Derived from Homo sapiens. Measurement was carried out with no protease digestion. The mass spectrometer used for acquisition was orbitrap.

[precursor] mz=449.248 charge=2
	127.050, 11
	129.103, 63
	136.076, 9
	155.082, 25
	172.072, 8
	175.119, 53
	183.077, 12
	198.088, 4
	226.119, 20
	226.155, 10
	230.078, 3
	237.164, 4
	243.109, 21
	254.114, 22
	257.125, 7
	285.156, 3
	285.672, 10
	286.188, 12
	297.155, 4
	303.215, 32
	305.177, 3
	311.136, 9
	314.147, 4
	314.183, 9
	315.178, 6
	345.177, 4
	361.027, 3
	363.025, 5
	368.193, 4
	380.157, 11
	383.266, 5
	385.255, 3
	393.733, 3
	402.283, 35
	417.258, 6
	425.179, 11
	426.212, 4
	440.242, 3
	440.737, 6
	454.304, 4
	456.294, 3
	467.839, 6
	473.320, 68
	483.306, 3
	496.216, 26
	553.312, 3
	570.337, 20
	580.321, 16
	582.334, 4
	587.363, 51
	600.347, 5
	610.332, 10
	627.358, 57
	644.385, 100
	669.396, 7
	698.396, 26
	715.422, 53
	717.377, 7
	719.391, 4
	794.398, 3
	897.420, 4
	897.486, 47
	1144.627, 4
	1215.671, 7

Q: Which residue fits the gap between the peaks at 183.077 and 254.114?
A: The gap equals 71.037 and corresponds to alanine (A), which has a residue mass of 71.037.

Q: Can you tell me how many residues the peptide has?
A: Peptide length = 9 residues.

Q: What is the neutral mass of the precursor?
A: (m/z − 1.00728) × 2 = 896.481 Da.

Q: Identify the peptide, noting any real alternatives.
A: (pyro)-QAAGNAVKR
ID confidence: 0.99

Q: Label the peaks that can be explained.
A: 175.119 -> y1 | 303.215 -> y2 | 402.283 -> y3 | 473.320 -> y4 | 237.164 -> y4^2 | 587.363 -> y5 | 644.385 -> y6 | 715.422 -> y7 | 393.733 -> y8^2 | 183.077 -> b2 | 254.114 -> b3 | 311.136 -> b4 | 425.179 -> b5 | 496.216 -> b6 | 286.188 -> y2-17 | 385.255 -> y3-17 | 456.294 -> y4-17 | 570.337 -> y5-17 | 285.672 -> y5-17^2 | 627.358 -> y6-17 | 314.183 -> y6-17^2 | 698.396 -> y7-17 | 155.082 -> a2 | 226.119 -> a3 | 440.242 -> prec-18^2 | 440.737 -> prec-17^2 | 897.486 -> prec | 172.072 -> int GN | 243.109 -> int AGN | 285.156 -> int NAV | 314.147 -> int AAGN

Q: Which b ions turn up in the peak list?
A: b2, b3, b4, b5 and b6.

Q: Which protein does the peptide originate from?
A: Talin-1 (TLN1, Q9Y490), residues 2457 to 2465; the same sequence is also encoded elsewhere (other genes: 1).

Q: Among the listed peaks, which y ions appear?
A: y1, y2, y3, y4, y5, y6, y7 and y8.

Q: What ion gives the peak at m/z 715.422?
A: m/z 715.422 corresponds to y7, i.e. the last 7 residues (AGNAVKR), charge 1+.